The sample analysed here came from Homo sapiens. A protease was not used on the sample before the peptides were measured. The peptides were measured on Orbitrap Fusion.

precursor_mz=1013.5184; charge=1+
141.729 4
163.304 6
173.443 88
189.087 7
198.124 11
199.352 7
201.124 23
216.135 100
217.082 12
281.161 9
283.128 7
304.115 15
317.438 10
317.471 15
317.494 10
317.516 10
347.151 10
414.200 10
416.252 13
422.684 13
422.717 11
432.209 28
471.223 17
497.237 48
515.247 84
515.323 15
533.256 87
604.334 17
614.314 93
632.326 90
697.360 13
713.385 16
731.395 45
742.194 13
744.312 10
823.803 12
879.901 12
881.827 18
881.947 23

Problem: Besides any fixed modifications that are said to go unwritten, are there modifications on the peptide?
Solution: The answer is no.

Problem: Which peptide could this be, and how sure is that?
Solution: SESKTVVTY, probability 0.99

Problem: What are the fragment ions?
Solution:
189.087: a2
198.124: internal SK-18
201.124: internal TV
216.135: internal SK
217.082: b2
283.128: y2
304.115: b3
414.200: b4-18
416.252: internal SKTV
432.209: b4
515.247: b5-18
533.256: b5
604.334: a6
614.314: b6-18
632.326: b6
713.385: b7-18
731.395: b7